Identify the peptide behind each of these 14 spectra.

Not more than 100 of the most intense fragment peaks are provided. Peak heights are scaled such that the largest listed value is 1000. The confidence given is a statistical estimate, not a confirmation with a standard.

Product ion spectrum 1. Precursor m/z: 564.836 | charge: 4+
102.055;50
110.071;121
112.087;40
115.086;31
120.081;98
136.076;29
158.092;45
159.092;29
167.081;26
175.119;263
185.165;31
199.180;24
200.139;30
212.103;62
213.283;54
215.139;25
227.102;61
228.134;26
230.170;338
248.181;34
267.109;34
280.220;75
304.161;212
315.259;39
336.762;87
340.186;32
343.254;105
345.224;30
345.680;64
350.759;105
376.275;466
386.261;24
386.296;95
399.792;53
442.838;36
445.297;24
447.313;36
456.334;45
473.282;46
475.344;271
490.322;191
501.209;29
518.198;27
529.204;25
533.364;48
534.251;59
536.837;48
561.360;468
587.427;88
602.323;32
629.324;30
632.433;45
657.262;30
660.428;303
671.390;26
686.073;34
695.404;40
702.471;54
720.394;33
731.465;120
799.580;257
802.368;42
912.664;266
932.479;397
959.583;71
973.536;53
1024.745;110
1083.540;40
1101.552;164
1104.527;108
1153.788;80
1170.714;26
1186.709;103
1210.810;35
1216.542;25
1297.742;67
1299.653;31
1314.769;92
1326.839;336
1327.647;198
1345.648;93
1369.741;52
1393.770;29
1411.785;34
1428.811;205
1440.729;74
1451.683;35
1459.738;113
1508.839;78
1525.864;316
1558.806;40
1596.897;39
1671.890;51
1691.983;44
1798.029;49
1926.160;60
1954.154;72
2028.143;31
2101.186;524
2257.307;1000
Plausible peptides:
1. [+229.1629]-LFAVAPNQNLK[+229.1629]EQGLR, firm
Modified residues: a TMT 6/10/11-plex tag on the N-terminus and a TMT 6/10/11-plex tag on K11; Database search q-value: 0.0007
Peak identities:
102.06  Imm-E
112.09  Imm-R-NH3
120.08  Imm-F
158.09  y1-NH3+
175.12  y1+
230.17  cleaved tag
315.26  a1+
343.25  b1+
345.22  y3+
473.28  y4+
490.32  b2+
533.36  a3+
536.84  y7++
561.36  b3+
602.32  y5+
632.43  a4+
660.43  b4+
731.47  b5+
959.58  y6+
1186.71  y8+
1297.74  b10+
1314.77  y9+
1411.79  y10-NH3+
1428.81  y10+
1508.84  y11-NH3+
1525.86  y11+
1596.90  y12+

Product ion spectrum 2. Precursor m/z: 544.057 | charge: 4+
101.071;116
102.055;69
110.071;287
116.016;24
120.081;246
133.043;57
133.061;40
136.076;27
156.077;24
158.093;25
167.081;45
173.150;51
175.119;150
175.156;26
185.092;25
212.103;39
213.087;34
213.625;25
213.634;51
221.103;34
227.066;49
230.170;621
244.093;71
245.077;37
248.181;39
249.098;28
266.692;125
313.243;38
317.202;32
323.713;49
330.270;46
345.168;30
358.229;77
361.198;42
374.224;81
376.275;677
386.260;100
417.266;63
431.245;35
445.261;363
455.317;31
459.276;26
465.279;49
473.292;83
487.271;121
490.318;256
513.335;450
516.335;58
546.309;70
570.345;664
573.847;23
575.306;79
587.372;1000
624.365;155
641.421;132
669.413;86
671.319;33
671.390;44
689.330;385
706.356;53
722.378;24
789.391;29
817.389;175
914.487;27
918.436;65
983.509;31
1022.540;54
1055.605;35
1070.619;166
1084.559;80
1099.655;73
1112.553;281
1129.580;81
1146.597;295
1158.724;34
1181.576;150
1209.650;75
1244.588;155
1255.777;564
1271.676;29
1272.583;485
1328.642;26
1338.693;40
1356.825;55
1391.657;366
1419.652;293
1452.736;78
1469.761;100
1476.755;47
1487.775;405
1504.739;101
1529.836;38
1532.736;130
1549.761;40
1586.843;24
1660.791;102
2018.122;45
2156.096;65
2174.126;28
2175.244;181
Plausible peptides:
1. [+229.1629]-SGAEDQTPK[+229.1629]DVPNK[+229.1629], firm
Modified residues: a TMT 6/10/11-plex tag on the N-terminus, a TMT 6/10/11-plex tag on K9 and a TMT 6/10/11-plex tag on K14; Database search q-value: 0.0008
Peak identities:
101.07  Imm-Q
102.06  Imm-E
230.17  cleaved tag
317.20  b1+
374.22  b2+
376.28  y1+
417.27  a3+
445.26  b3+
473.29  y2-NH3+
490.32  y2+
570.35  y3-NH3+
587.37  y3+
669.41  y4-NH3+
671.32  b5-H2O+
671.39  int. TPK[+229.1629]D
689.33  b5+
789.39  a6+
817.39  b6+
918.44  b7+
1158.72  y6+
1255.78  y7+
1356.83  y8+
1469.76  b10-H2O+
1487.78  b10+
1586.84  b11+

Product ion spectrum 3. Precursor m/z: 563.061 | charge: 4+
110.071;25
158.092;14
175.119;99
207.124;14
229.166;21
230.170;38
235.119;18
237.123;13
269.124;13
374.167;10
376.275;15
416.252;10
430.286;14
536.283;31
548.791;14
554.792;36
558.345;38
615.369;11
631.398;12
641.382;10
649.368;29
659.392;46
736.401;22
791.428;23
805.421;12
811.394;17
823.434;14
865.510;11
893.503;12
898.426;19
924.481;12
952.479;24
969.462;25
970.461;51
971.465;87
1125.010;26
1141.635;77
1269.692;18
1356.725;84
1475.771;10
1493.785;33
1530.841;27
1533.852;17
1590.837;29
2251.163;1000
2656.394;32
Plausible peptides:
1. [+229.1629]-LSQTPHSQPPRPGTC[+57.0215]K[+229.1629], firm
Modified residues: a TMT 6/10/11-plex tag on the N-terminus, carbamidomethylation on C15 and a TMT 6/10/11-plex tag on K16; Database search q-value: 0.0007
Peak identities:
110.07  Imm-H
230.17  cleaved tag
376.28  y1+
430.29  b2+
558.35  b3+
631.40  a4+
641.38  b4-H2O+
659.39  b4+
791.43  y5+
865.51  a6+
893.50  b6+
1141.64  y8+
1269.69  y9+
1356.73  y10+
1475.77  y11-H2O+
1493.79  y11+
1590.84  y12+

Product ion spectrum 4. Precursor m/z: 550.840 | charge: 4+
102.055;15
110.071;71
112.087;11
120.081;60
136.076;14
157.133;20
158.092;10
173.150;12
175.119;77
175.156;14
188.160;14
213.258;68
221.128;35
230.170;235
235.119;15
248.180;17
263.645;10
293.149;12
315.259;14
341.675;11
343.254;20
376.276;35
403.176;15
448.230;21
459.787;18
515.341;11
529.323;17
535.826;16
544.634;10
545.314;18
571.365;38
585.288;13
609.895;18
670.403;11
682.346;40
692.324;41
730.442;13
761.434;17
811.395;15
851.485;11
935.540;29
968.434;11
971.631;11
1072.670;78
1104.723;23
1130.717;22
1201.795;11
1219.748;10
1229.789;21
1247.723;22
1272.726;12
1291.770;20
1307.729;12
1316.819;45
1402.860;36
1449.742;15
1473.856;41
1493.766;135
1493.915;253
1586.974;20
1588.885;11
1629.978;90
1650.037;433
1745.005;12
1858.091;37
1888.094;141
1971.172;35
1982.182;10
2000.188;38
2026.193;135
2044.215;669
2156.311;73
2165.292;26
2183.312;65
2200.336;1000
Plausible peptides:
1. [+229.1629]-LLDK[+229.1629]TTVSHNTK[+229.1629]R, good
Modified residues: a TMT 6/10/11-plex tag on the N-terminus, a TMT 6/10/11-plex tag on K4 and a TMT 6/10/11-plex tag on K12; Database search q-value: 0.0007
Peak identities:
110.07  Imm-H
112.09  Imm-R-NH3
158.09  y1-NH3+
175.12  y1+
230.17  cleaved tag
315.26  a1+
343.25  b1+
515.34  b5++
571.37  b3+
730.44  y4-NH3+
1130.72  b6+
1201.80  a7+
1229.79  b7+
1272.73  y9+
1316.82  b8+
1629.98  y10+
1745.01  y11+
1858.09  y12+
2200.34  parent+

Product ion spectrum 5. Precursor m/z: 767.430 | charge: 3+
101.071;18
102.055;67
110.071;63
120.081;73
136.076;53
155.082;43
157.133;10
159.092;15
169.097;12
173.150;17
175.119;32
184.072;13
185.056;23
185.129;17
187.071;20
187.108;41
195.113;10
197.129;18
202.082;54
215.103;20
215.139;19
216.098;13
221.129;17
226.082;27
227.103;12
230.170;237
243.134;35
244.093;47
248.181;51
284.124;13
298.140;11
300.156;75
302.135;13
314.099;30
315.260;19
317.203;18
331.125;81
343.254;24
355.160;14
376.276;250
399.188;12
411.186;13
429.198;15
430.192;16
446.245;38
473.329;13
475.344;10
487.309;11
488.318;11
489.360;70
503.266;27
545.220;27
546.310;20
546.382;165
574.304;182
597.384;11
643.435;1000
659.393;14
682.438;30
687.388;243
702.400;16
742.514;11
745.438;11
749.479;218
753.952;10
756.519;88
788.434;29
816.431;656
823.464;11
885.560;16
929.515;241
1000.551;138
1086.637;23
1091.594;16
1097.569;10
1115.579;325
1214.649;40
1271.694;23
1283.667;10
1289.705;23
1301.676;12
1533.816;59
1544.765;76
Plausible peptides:
1. [+229.1629]-SEGALELADVSNELPGLK[+229.1629], firm
Modified residues: a TMT 6/10/11-plex tag on the N-terminus and a TMT 6/10/11-plex tag on K18; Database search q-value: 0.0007
Peak identities:
102.06  Imm-E
155.08  int. PG
157.13  int. AL-CO
169.10  int. VS-H2O
184.07  int. SN-H2O
185.13  int. AL
187.07  int. EG
187.11  int. VS
202.08  int. SN
215.10  int. DV
215.14  int. LE-CO
216.10  int. NE-CO
226.08  int. NE-H2O
230.17  cleaved tag
243.13  int. LE
244.09  int. NE
284.12  int. DVS-H2O
300.16  int. LAD
302.14  int. DVS
317.20  b1+
331.13  int. SNE
376.28  y1+
429.20  int. ELAD
430.19  int. VSNE
446.25  b2+
489.36  y2+
503.27  b3+
546.31  a4+
546.38  y3+
574.30  b4+
643.44  y4+
659.39  a5+
687.39  b5+
756.52  y5+
788.43  a6+
816.43  b6+
885.56  y6+
929.52  b7+
1000.55  b8+
1086.64  y8+
1097.57  b9-H2O+
1115.58  b9+
1214.65  b10+
1283.67  b11-H2O+
1301.68  b11+
1544.77  b13+

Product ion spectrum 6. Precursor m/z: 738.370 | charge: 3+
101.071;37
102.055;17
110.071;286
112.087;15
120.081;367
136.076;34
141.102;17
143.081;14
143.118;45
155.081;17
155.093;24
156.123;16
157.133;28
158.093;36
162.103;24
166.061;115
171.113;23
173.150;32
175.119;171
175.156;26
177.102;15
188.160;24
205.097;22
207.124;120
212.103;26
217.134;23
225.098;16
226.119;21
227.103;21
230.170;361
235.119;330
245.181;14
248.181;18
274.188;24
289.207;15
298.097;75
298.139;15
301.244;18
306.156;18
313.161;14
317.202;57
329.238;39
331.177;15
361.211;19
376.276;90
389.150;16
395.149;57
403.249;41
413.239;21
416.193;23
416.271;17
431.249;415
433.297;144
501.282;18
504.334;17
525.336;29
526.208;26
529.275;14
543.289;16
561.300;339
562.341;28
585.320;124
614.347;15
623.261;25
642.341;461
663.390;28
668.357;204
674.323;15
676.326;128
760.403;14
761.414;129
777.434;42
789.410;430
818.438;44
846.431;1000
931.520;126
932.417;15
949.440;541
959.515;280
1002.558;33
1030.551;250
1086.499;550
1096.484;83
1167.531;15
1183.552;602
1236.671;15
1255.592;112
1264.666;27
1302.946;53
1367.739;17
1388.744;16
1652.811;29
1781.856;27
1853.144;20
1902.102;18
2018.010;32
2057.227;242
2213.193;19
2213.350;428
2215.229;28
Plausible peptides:
1. [+229.1629]-SNPGGFGIAPHC[+57.0215]LDEGTVR, firm
Modified residues: a TMT 6/10/11-plex tag on the N-terminus and carbamidomethylation on C12; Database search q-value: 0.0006
Peak identities:
102.06  Imm-E
110.07  Imm-H
112.09  Imm-R-NH3
120.08  Imm-F
143.12  int. GI-CO
155.08  int. PG
158.09  y1-NH3+
171.11  int. GI
175.12  y1+
177.10  int. GF-CO
205.10  int. GF
207.12  int. PH-CO
212.10  int. NP
230.17  cleaved tag
235.12  int. PH
274.19  y2+
289.21  a1+
298.10  int. HC[+57.0215]
306.16  int. APH
317.20  b1+
389.15  int. C[+57.0215]LD
395.15  int. PHC[+57.0215]
403.25  a2+
413.24  b2-H2O+
416.19  int. PGGFG
431.25  b2+
526.21  int. HC[+57.0215]LD
529.28  int. PGGFGI
543.29  y5-H2O+
561.30  y5+
585.32  b4+
614.35  a5+
623.26  int. PHC[+57.0215]LD
642.34  b5+
676.33  y6+
761.41  a6+
789.41  b6+
818.44  a7+
846.43  b7+
931.52  a8+
932.42  y8-NH3+
949.44  y8+
959.52  b8+
1002.56  a9+
1030.55  b9+
1086.50  y9+
1183.55  y10+
1236.67  a11+
1264.67  b11+
1652.81  b14+
1781.86  b15+

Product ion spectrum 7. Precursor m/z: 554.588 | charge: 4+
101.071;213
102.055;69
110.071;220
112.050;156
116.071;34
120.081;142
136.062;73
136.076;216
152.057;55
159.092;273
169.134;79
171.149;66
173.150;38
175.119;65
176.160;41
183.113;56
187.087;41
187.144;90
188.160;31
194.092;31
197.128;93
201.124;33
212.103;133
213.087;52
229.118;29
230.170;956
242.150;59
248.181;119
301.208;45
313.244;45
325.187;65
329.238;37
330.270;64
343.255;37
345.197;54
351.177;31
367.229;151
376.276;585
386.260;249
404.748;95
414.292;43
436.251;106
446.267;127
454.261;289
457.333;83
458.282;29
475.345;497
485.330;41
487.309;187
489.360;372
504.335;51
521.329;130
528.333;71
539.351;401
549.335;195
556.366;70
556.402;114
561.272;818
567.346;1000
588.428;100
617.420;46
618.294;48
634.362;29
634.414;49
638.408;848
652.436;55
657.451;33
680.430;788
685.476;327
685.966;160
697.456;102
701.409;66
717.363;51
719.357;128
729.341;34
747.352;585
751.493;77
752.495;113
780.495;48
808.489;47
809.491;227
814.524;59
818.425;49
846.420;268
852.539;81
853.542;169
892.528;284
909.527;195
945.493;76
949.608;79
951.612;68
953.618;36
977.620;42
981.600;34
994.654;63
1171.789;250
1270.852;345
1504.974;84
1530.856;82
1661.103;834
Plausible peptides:
1. [+229.1629]-DTDWVVVK[+229.1629]EPVIK[+229.1629], firm
Modified residues: a TMT 6/10/11-plex tag on the N-terminus, a TMT 6/10/11-plex tag on K8 and a TMT 6/10/11-plex tag on K13; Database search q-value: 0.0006
Peak identities:
102.06  Imm-E
159.09  Imm-W
230.17  cleaved tag
345.20  b1+
376.28  y1+
489.36  y2+
556.40  int. VVK[+229.1629]
561.27  b3+
588.43  y3+
685.48  y4+
701.41  b8++
719.36  a4+
729.34  b4-H2O+
747.35  b4+
814.52  y5+
818.43  a5+
846.42  b5+
945.49  b6+
1171.79  y6+
1270.85  y7+
1530.86  b9+

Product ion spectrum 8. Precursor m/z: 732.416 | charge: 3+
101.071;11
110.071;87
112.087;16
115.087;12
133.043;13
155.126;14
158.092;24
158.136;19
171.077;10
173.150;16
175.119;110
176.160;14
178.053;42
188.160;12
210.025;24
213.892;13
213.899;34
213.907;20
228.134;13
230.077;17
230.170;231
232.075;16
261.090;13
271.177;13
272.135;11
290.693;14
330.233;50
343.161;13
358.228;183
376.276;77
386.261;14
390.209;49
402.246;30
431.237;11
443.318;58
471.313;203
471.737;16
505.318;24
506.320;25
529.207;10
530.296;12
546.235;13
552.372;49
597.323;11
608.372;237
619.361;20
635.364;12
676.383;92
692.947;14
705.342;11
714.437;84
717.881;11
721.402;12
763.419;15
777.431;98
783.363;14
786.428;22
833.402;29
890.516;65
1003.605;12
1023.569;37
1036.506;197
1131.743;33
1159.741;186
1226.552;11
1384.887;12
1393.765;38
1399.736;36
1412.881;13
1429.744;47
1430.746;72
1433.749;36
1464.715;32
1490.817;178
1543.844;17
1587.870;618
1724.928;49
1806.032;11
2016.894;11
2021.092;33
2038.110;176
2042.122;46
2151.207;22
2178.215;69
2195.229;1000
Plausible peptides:
1. [+229.1629]-QIHPPK[+229.1629]PGVYTETNR, firm
Modified residues: a TMT 6/10/11-plex tag on the N-terminus and a TMT 6/10/11-plex tag on K6; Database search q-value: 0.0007
Peak identities:
101.07  Imm-Q
110.07  Imm-H
112.09  Imm-R-NH3
158.09  y1-NH3+
175.12  y1+
230.17  cleaved tag
272.14  y2-NH3+
330.23  a1+
358.23  b1+
390.21  y3+
443.32  a2+
471.31  b2+
552.37  int. PPK[+229.1629]
608.37  b3+
783.36  y6+
1036.51  y9+
1131.74  a6+
1159.74  b6+
1384.89  a9+
1393.77  y10+
1412.88  b9+
1490.82  y11+
1587.87  y12+
1724.93  y13+
1806.03  b12+
2195.23  parent+

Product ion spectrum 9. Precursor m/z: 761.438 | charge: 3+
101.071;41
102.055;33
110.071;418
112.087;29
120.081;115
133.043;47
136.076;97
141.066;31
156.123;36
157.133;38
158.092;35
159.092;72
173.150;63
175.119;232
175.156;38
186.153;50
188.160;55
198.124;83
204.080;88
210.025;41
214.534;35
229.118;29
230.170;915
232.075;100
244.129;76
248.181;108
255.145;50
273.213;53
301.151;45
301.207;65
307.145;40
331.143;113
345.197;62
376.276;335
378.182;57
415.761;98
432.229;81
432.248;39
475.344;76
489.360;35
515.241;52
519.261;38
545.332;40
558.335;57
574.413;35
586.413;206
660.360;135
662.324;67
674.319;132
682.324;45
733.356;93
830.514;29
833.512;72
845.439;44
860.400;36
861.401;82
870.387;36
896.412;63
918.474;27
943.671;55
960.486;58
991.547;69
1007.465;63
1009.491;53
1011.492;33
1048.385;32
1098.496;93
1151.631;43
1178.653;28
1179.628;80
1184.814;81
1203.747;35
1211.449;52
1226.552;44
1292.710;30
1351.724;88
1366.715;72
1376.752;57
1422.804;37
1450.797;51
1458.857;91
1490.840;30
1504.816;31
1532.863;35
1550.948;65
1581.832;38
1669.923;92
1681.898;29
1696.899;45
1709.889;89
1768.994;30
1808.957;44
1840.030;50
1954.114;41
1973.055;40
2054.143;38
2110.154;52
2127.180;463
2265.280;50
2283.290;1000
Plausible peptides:
1. [+229.1629]-SDSYMGLDQIK[+229.1629]PLK[+229.1629], good
Modified residues: a TMT 6/10/11-plex tag on the N-terminus, a TMT 6/10/11-plex tag on K11 and a TMT 6/10/11-plex tag on K14; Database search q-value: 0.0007
Peak identities:
101.07  Imm-Q
136.08  Imm-Y
230.17  cleaved tag
376.28  y1+
432.23  b2+
489.36  y2+
519.26  b3+
586.41  y3+
682.32  b4+
870.39  b6+
943.67  y4+
1098.50  b8+
1184.81  y6+
1226.55  b9+
1696.90  b11+

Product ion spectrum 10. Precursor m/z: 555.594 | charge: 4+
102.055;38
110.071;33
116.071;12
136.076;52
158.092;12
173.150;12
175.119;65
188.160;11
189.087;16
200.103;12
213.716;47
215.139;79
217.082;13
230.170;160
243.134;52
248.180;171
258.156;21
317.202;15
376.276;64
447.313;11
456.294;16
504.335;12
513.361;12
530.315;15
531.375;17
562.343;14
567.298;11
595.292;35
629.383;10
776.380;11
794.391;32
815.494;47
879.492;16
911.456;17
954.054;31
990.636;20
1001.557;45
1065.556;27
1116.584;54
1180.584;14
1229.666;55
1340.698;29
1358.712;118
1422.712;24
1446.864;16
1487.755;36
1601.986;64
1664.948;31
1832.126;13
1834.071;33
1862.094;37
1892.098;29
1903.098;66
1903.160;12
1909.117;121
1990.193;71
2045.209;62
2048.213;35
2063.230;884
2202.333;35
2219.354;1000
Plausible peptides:
1. [+229.1629]-SAAAVK[+229.1629]NEK[+229.1629]EQK[+229.1629], good
Modified residues: a TMT 6/10/11-plex tag on the N-terminus, a TMT 6/10/11-plex tag on K6, a TMT 6/10/11-plex tag on K9 and a TMT 6/10/11-plex tag on K12; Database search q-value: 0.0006
Peak identities:
102.06  Imm-E
230.17  cleaved tag
317.20  b1+
376.28  y1+
504.34  y2+
530.32  b4+
629.38  b5+
990.64  y4+
1832.13  y10+
1903.16  y11+
2219.35  parent+

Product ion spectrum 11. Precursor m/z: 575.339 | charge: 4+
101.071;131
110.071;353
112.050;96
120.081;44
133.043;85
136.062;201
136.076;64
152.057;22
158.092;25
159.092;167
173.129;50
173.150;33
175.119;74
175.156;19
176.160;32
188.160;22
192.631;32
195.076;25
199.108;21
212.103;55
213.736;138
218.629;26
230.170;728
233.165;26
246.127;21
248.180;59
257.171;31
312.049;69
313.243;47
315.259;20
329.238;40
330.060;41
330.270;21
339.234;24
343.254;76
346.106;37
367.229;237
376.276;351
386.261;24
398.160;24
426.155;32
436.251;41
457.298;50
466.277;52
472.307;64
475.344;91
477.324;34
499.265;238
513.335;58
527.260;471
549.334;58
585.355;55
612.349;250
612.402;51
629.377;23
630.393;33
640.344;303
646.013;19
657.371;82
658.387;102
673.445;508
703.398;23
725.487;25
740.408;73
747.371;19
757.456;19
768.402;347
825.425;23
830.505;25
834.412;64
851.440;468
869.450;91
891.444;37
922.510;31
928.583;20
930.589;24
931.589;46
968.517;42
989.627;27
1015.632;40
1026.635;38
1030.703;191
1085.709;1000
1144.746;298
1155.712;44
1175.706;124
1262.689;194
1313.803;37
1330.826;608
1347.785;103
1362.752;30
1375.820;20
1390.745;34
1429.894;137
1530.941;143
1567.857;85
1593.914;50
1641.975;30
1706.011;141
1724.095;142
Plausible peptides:
1. [+229.1629]-HC[+57.0215]LQTVWNK[+229.1629]PTVK[+229.1629], firm
Modified residues: a TMT 6/10/11-plex tag on the N-terminus, carbamidomethylation on C2, a TMT 6/10/11-plex tag on K9 and a TMT 6/10/11-plex tag on K13; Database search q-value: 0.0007
Peak identities:
101.07  Imm-Q
110.07  Imm-H
133.04  Imm-C(cam)
159.09  Imm-W
199.11  int. PT
230.17  cleaved tag
339.23  a1+
367.23  b1+
376.28  y1+
472.31  int. NK[+229.1629]
475.34  y2+
499.27  a2+
527.26  b2+
612.35  a3+
640.34  b3+
658.39  int. WNK[+229.1629]
673.45  y4+
740.41  a4+
757.46  y9-NH3++
768.40  b4+
851.44  b5-H2O+
869.45  b5+
968.52  b6+
1030.70  y5+
1144.75  y6+
1313.80  y7-NH3+
1330.83  y7+
1429.89  y8+
1530.94  y9+
1641.98  y10-NH3+

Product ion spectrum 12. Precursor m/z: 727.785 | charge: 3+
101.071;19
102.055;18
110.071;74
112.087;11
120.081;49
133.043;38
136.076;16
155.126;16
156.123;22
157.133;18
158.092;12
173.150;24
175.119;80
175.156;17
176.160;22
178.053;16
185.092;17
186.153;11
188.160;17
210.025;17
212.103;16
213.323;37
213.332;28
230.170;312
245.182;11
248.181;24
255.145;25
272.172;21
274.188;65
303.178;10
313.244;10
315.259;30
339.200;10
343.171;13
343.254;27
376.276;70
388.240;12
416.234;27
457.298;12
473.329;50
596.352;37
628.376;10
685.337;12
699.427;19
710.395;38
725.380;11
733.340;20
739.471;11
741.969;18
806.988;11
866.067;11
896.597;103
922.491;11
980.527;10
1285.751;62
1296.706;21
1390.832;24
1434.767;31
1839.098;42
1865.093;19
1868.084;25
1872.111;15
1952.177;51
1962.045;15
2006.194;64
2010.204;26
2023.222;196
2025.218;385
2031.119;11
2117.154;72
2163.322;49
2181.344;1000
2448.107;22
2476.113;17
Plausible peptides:
1. [+229.1629]-LNLENK[+229.1629]DYK[+229.1629]K[+229.1629], good
Modified residues: a TMT 6/10/11-plex tag on the N-terminus, a TMT 6/10/11-plex tag on K6, a TMT 6/10/11-plex tag on K9 and a TMT 6/10/11-plex tag on K10; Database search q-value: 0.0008
Peak identities:
102.06  Imm-E
136.08  Imm-Y
230.17  cleaved tag
315.26  a1+
343.25  b1+
376.28  y1+
457.30  b2+
699.43  b4+
741.97  y6++
896.60  y3+
1285.75  b7+
1839.10  y9+
2181.34  parent+

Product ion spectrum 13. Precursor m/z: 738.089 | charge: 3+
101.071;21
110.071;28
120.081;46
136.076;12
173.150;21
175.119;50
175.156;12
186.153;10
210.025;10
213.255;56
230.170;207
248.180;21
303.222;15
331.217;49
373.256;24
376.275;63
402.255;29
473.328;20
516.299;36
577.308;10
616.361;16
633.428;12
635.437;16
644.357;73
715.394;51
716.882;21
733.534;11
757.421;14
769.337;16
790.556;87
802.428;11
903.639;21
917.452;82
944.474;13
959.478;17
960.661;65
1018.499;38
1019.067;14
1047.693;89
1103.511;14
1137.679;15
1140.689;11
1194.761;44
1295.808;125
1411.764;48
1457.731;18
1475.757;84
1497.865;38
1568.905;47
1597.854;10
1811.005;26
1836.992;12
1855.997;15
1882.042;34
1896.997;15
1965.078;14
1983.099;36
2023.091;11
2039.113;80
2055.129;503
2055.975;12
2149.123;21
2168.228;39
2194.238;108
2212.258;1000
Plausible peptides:
1. [+229.1629]-TANQASDTFSGIGK[+229.1629]K[+229.1629], firm
Modified residues: a TMT 6/10/11-plex tag on the N-terminus, a TMT 6/10/11-plex tag on K14 and a TMT 6/10/11-plex tag on K15; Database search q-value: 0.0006
Peak identities:
101.07  Imm-Q
120.08  Imm-F
230.17  cleaved tag
303.22  a1+
331.22  b1+
376.28  y1+
402.26  b2+
516.30  b3+
616.36  a4+
644.36  b4+
715.39  b5+
733.53  y2+
790.56  y3+
802.43  b6+
903.64  y4+
917.45  b7+
960.66  y5+
1018.50  b8+
1047.69  y6+
1194.76  y7+
1295.81  y8+
1497.87  y10+
1568.91  y11+
1811.01  y13+
1836.99  b14+
1882.04  y14+
2212.26  parent+

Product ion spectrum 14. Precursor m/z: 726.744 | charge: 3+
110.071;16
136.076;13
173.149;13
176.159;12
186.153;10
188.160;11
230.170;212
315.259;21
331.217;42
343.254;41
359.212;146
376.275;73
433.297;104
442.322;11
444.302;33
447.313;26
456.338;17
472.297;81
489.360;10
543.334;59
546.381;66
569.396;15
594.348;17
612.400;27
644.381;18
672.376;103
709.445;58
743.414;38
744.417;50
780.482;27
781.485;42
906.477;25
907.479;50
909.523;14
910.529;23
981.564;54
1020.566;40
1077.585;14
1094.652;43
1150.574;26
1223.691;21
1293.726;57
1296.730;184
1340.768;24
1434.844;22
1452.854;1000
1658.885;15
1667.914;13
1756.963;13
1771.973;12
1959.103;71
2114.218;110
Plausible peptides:
1. [+229.1629]-LIVGLM[+15.9949]RPPAYC[+57.0215]DAK[+229.1629], good
Modified residues: a TMT 6/10/11-plex tag on the N-terminus, oxidation on M6, carbamidomethylation on C12 and a TMT 6/10/11-plex tag on K15; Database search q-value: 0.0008
Peak identities:
136.08  Imm-Y
230.17  cleaved tag
315.26  a1+
343.25  b1+
376.28  y1+
447.31  y2+
456.34  b2+
1150.57  y8+
1658.89  y13-CH4SO+
1667.91  b13-CH4SO+
1771.97  y14-CH4SO+

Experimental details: organism=Homo sapiens. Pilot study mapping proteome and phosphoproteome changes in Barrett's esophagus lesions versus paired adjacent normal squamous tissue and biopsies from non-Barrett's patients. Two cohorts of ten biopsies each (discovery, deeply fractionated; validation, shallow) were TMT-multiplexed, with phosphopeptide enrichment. Peptides were produced with trypsin as the protease. The peptides were measured on Q Exactive HF-X. Fragment m/z values are singly charged equivalents where a charge could be assigned, and as recorded otherwise.